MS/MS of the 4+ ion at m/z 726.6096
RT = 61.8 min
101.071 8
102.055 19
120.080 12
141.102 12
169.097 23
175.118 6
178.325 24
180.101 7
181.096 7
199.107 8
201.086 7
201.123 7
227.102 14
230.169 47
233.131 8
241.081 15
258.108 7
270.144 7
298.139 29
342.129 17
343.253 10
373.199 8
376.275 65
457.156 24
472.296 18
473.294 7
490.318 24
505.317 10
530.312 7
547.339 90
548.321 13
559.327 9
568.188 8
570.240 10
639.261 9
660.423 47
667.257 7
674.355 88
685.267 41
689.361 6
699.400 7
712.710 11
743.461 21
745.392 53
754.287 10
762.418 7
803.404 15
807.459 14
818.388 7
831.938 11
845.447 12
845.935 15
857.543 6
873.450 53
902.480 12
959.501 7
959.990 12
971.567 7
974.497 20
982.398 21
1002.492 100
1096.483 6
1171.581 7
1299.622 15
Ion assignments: 376.275 y1 +K(+229.16) | 490.318 y2 +N | 547.339 y3 +G | 660.423 y4 +L | 807.459 y5 +M(+15.99) | 343.253 b1 +(+229.16)-I | 472.296 b2 +E | 559.327 b3 +S | 674.355 b4 +D | 745.392 b5 +A | 873.450 b6 +Q | 1002.492 b7 +E | 1299.622 b10 +PAE | 473.294 y2-NH3 | 530.312 y3-NH3 | 743.461 y5-CH4SO | 971.567 y7-CH4SO | 974.497 a7 | 141.102 int. PA-CO | 169.097 int. PA | 199.107 int. EP-CO | 201.086 int. AE | 227.102 int. EP | 258.108 int. QE | 298.139 int. EPA | 342.129 int. PED | 457.156 int. PEDD | 570.240 int. PEDDL | 639.261 int. PAEPED | 685.267 int. PEDDLD | 101.071 Q immonium | 102.055 E immonium | 230.169 intact tag
Possible sequences:
* (+229.16)-IESDAQEPAEPEDDLDIM(+15.99)LGNK(+229.16) | 0.99
Error: -2.3 ppm
Bonds covered: 13 of 21
From protein: Eukaryotic translation initiation factor 2 subunit 2 (Eif2s2, Q99L45)
Precursor neutral mass: 2902.409 Da
Stretches of unproven order: P8-E10, P11-I17

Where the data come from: Taxonomy: Mus musculus. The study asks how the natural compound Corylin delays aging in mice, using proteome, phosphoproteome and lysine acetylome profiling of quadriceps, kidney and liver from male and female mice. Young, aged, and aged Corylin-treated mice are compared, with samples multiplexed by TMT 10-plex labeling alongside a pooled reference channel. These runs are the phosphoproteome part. Sample conditions: strain: C57BL/6J; material: quadriceps muscle; extract: TiO2 phosphopeptide enrichment (acetyl-lysine flow-through); sex: female; mixed groups: young, aged, aged + Corylin, pooled reference. The enzyme used for digestion was trypsin. Spectra from Orbitrap Fusion Lumos.